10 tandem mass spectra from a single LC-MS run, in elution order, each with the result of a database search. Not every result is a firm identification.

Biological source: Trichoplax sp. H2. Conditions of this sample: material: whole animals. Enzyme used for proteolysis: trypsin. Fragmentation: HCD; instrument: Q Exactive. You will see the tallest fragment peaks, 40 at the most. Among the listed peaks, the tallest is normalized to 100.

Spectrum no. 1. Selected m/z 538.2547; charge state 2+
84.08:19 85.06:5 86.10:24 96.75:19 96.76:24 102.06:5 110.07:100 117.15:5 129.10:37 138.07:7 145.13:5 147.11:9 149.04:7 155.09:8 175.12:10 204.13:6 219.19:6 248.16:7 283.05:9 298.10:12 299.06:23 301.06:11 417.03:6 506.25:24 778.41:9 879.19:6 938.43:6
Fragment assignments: 110.07 Imm-H, 129.10 y1-H2O, 506.25 p-CH4SO^2+, 84.08 Imm-K-NH3, 298.10 b2, 778.41 y7, 147.11 y1, 938.43 y8, 204.13 y2
Best match: HC(+57.02)VTVM(+15.99)QGK
How sure: high
Modifications: carbamidomethylation on C2 and oxidation on M6; Formula: C43H74N14O14S2; Precursor mass error: -0.2 ppm; Matched intensity: 55%; Protein: Lethal giant larvae homologue 2 domain-containing protein (TRIADDRAFT_31093, B3S8G3); Measured neutral mass: 1074.495 Da; Stretches of unproven order: V3-Q7

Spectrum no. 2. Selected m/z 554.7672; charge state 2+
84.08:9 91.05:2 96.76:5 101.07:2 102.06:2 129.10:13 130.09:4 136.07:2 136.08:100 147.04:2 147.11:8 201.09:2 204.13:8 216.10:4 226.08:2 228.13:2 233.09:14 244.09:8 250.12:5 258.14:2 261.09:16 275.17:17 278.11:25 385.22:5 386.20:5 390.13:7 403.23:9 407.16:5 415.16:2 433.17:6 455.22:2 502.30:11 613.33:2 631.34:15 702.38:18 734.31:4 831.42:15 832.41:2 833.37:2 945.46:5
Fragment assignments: 136.08 Imm-Y, 278.11 b2, 702.38 y7, 275.17 y3, 261.09 b2-NH3, 631.34 y6, 831.42 y8, 129.10 y1-H2O, 502.30 y5, 403.23 y4, 84.08 Imm-K-NH3, 147.11 y1, 244.09 internal NE, 204.13 y2, 390.13 b3-NH3, 386.20 y4-NH3, 250.12 a2, 385.22 y4-H2O, 407.16 b3, 945.46 y9, 130.09 y1-NH3, 216.10 internal NE-CO, 613.33 y6-H2O, 201.09 internal EA, 101.07 Imm-Q, 228.13 internal VQ, 102.06 Imm-E, 258.14 y3-NH3, 226.08 internal NE-H2O
Best match: YNEAEVQAGK
How sure: high
Modifications: none; Formula: C47H73N13O18; Precursor mass error: +0.2 ppm; Matched intensity: 89%; Protein: V-type proton ATPase subunit C (TRIADDRAFT_19844, B3RKI5); Measured neutral mass: 1107.520 Da; Stretches of unproven order: none

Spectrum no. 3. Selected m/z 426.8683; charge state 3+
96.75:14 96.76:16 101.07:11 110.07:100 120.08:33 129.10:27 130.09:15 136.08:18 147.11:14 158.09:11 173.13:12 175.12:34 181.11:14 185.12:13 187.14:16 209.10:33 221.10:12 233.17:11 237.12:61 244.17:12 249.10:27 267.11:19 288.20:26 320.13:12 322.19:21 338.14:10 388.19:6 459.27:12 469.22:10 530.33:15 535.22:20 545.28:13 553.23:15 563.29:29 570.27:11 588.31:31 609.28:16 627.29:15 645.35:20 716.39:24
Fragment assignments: 110.07 Imm-H, 175.12 y1, 209.10 internal HA, 120.08 Imm-F, 563.29 y5-CH4SO, 249.10 b2-H2O, 322.19 y2, 535.22 b5-H2O, 267.11 b2, 609.28 y5-H2O, 553.23 b5, 627.29 y5, 181.11 internal HA-CO, 320.13 b3-H2O, 158.09 y1-NH3, 570.27 y4, 338.14 b3, 469.22 y3
Best match: EHATNVGTM(+15.99)FR
How sure: high
Modifications: oxidation on M9; Formula: C53H83N17O18S; Precursor mass error: +0.6 ppm; Matched intensity: 52%; Protein: Fumarylacetoacetase (TRIADDRAFT_49733, B3RHY9); Measured neutral mass: 1277.583 Da; Stretches of unproven order: E1-H2, T4-N5

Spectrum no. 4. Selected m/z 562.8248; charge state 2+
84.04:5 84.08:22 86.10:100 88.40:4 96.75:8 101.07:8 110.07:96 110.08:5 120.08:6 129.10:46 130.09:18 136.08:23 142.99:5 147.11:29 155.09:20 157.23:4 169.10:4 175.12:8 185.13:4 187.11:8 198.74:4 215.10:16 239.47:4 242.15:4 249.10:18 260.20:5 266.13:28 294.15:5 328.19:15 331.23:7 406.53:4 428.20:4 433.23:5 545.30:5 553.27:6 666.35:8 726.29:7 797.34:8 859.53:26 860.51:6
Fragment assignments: 86.10 Imm-L/I, 110.07 Imm-H, 129.10 y1-H2O, 147.11 y1, 266.13 b2, 84.08 Imm-K-NH3, 249.10 b2-NH3, 130.09 y1-NH3, 666.35 b6, 101.07 Imm-Q, 331.23 y3, 553.27 b5, 260.20 y2, 433.23 b8^2+, 84.04 Imm-Q-NH3, 242.15 internal IQ, 185.13 internal AL
Best match: HQSTVIQALK
How sure: high
Modifications: none; Formula: C49H85N15O15; Precursor mass error: +0.1 ppm; Matched intensity: 68%; Protein: AP-2 complex subunit alpha (TRIADDRAFT_19420, B3RL03); Measured neutral mass: 1123.635 Da; Stretches of unproven order: H1-Q2, S3-V5

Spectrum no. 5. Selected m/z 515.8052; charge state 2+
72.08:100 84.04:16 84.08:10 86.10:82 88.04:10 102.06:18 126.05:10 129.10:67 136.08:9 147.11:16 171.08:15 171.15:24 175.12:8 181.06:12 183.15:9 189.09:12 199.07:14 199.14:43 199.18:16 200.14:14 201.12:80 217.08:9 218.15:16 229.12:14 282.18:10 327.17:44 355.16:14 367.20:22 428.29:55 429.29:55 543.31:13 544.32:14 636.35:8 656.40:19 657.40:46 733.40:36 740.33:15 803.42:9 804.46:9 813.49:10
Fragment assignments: 72.08 Imm-V, 86.10 Imm-L/I, 199.14 b2, 733.40 y7, 171.15 a2, 367.20 y7^2+, 136.08 Imm-Y, 175.12 y1, 636.35 y6
Best match: VVVPGYIGAR
How sure: fairly high
Modifications: none; Formula: C48H79N13O12; Precursor mass error: -1.2 ppm; Matched intensity: 33%; Protein: Sulfite oxidase (TRIADDRAFT_22538, B3RRA2); Measured neutral mass: 1029.596 Da; Stretches of unproven order: G5-A9

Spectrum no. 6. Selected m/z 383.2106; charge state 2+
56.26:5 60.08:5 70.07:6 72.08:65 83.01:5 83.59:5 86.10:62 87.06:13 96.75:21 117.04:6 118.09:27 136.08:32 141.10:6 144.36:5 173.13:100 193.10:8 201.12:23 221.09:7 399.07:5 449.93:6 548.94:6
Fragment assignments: 173.13 a2, 72.08 Imm-V, 86.10 Imm-L/I, 136.08 Imm-Y, 118.09 y1, 201.12 b2, 87.06 Imm-N, 193.10 internal GY-CO, 221.09 internal GY
Best match: SIIGYNV
How sure: medium
Measured neutral mass: 764.407 Da

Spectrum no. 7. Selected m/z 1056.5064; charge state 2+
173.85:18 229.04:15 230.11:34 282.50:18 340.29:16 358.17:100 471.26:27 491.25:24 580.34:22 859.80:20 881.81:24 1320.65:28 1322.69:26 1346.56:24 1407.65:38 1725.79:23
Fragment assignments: 358.17 b3, 1407.65 b13, 230.11 b2, 1320.65 y13, 471.26 b4, 491.25 y5
Best match: TQQIYASSDDIANTLSGAEK
How sure: fairly high
Modifications: none; Formula: C88H142N24O36; Precursor mass error: -1.7 ppm; Matched intensity: 55%; Protein: Spectrin beta chain (TRIADDRAFT_32414, B3SAT8); Measured neutral mass: 2110.998 Da; Stretches of unproven order: T1-Q2, Y5-S7, S8-N13, T14-L15, S16-K20

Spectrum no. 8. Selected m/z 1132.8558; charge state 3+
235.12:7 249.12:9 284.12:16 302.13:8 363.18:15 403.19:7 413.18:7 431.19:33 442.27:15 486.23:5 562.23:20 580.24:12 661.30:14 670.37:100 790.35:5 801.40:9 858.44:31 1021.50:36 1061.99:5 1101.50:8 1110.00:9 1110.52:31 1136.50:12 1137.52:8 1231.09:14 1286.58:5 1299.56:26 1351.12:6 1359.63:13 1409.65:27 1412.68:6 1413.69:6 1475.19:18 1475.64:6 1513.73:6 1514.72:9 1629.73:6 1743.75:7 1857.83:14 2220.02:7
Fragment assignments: 670.37 y6, 1021.50 y9, 431.19 b4-H2O, 858.44 y8, 1299.56 y11, 562.23 b5-H2O, 284.12 b3-H2O, 363.18 internal PHQ, 442.27 y4, 661.30 b6-H2O, 1359.63 y24^2+, 580.24 b5, 1136.50 y10, 1110.00 y19^2+, 249.12 internal TF, 801.40 y7, 302.13 b3, 1101.50 y19-NH3^2+, 1743.75 y15, 235.12 internal PH, 1412.68 b13, 1513.73 y13, 1351.12 y24-NH3^2+, 790.35 b7-H2O, 1286.58 y23-NH3^2+
Best match: EATFMVEEGALPHQIDDTLYDYGMPMGPLR
How sure: fairly high
Modifications: none; Formula: C150H226N36O48S3; Precursor mass error: -1.7 ppm; Matched intensity: 71%; Protein: Peroxisomal bifunctional enzyme (TRIADDRAFT_63801, B3RQJ3); Measured neutral mass: 3395.546 Da; Stretches of unproven order: E1-T3, F4-M5, E7-L11, P12-H13, Q14-I15, T18-L19, P25-M26, G27-R30

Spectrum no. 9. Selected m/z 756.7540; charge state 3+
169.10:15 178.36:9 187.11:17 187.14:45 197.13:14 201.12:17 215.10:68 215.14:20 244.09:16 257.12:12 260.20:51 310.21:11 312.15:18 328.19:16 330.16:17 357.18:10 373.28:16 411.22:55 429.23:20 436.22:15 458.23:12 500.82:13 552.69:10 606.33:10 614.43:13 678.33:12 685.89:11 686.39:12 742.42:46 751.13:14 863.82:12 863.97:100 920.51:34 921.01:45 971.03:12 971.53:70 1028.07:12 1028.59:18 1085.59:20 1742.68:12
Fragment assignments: 863.97 y15^2+, 215.10 b2, 411.22 b4-H2O, 260.20 y2, 742.42 y13^2+, 187.14 y3^2+, 921.01 y16^2+ iso1, 920.51 y16^2+, 429.23 b4, 215.14 internal IT, 312.15 internal DIT-H2O, 187.11 a2, 330.16 internal DIT, 328.19 b3, 373.28 y3, 244.09 internal NE, 197.13 internal IT-H2O, 614.43 y6, 971.03 y17^2+, 357.18 internal INE
Best match: VDITINEIEQDLRDGLALIK
How sure: fairly high
Modifications: none; Formula: C99H170N26O34; Precursor mass error: +1.3 ppm; Matched intensity: 67%; Protein: Alpha-actinin (TRIADDRAFT_37811, B3S0V2); Measured neutral mass: 2267.240 Da; Stretches of unproven order: V1-D2, N6-E7, I8-D14, G15-A17, I19-K20

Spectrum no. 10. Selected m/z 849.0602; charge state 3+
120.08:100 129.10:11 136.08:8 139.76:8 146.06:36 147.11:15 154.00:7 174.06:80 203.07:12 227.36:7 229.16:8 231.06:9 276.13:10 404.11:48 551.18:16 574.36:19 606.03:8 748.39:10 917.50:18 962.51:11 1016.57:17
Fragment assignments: 120.08 Imm-F, 174.06 b1, 404.11 b3, 146.06 a1, 574.36 y5, 917.50 y8, 1016.57 y9, 551.18 b4, 147.11 y1, 203.07 internal DD-CO, 129.10 y1-H2O, 231.06 internal DD
Best match: (+42.01)-MDDFQSAEETSFVVDEVSNIIK
How sure: fairly high
Modifications: acetylation on the N-terminus; Formula: C110H169N25O42S; Precursor mass error: +0.4 ppm; Matched intensity: 83%; Protein: Dynein light chain Tctex-type 1 (TRIADDRAFT_36024, B3RYC2); Measured neutral mass: 2544.159 Da; Stretches of unproven order: Q5-V13, D15-V17, S18-I21